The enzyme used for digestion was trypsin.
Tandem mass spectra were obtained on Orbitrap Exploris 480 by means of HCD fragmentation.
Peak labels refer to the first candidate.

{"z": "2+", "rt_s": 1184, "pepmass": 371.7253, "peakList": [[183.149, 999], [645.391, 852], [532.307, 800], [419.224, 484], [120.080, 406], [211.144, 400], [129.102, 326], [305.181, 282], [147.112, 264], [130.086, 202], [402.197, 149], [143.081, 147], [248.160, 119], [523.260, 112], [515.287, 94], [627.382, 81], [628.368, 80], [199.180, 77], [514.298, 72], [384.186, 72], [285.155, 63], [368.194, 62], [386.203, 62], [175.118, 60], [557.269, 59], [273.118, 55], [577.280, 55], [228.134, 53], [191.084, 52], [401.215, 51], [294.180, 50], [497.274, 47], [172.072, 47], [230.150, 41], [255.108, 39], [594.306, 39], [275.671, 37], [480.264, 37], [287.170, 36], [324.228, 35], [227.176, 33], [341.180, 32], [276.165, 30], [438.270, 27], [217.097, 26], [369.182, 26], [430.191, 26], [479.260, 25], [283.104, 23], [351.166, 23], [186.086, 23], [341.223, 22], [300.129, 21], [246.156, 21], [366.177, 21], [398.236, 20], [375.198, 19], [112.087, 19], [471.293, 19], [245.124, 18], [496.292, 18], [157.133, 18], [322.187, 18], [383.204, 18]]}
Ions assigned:
  147.112 y1+
  248.160 y2+
  305.181 y3+
  419.224 y4+
  532.307 y5+
  645.391 y6+
  211.144 b2+
  324.228 b3+
  438.270 b4+
  129.102 y1-H2O+
  130.086 y1-NH3+
  230.150 y2-H2O+
  287.170 y3-H2O+
  401.215 y4-H2O+
  402.197 y4-NH3+
  514.298 y5-H2O+
  627.382 y6-H2O+
  628.368 y6-NH3+
  183.149 a2+
  172.072 int NG
  199.180 int LI-CO
  227.176 int LI
  228.134 int IN
  255.108 int NGT-H2O
  273.118 int NGT
  285.155 int ING
  386.203 int INGT
  398.236 int LING
Likeliest peptide: PLINGTK (confidence 0.99)
Modified residues: none | Molecular formula: C33H59N9O10 | Calculated mass: 741.4385 Da | Bond coverage: 6 of 6 | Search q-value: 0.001 | Specificity: one end was not made by the enzyme